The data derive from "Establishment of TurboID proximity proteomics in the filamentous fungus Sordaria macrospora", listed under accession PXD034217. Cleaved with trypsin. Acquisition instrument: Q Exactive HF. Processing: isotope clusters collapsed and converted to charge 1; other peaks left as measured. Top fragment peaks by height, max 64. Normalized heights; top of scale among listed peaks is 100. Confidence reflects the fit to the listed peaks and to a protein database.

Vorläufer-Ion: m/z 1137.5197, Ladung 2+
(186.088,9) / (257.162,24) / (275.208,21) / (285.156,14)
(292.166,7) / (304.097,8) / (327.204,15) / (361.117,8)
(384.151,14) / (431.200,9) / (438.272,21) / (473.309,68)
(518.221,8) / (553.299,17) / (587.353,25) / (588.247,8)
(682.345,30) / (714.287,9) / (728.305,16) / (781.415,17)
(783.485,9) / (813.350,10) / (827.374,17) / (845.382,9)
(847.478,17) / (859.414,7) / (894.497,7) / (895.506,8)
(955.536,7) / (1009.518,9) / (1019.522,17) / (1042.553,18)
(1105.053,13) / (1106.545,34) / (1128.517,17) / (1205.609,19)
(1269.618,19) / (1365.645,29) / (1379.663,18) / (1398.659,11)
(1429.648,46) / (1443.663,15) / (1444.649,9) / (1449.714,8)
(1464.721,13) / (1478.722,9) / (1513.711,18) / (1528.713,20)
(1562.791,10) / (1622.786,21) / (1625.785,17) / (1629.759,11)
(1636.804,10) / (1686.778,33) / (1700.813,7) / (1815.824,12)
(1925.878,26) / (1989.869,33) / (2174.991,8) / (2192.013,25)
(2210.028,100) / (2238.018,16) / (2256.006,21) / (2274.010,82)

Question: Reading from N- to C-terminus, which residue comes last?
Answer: That is lysine (K).

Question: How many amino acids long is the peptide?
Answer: Its length is 21 residues.

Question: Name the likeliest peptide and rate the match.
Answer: AGGVC(+71.04)EGTVC(+57.02)YSGDM(+15.99)LNPTKK (0.90)

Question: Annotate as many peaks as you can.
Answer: 275.208 -> y2, 473.309 -> y4, 587.353 -> y5, 847.478 -> y7, 1019.522 -> y9, 1106.545 -> y10, 1269.618 -> y11, 1429.648 -> y12, 1528.713 -> y13, 1629.759 -> y14, 1686.778 -> y15, 1815.824 -> y16, 1989.869 -> y17, 186.088 -> b3, 285.156 -> b4, 588.247 -> b6, 845.382 -> b9, 1042.553 -> y10-CH4SO, 1365.645 -> y12-CH4SO, 1464.721 -> y13-CH4SO, 1622.786 -> y15-CH4SO, 1925.878 -> y17-CH4SO, 728.305 -> b8-H2O, 827.374 -> b9-H2O, 257.162 -> a4, 1128.517 -> precursor-H2O^2+, 2274.010 -> precursor, 327.204 -> PTK internal, 361.117 -> C(+71.04)EG internal

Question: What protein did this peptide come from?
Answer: Pyruvate carboxylase (SMACR_05967, A0A8S8ZUM7), residues 669 to 689.

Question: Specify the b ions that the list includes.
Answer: b3, b4, b6 and b9.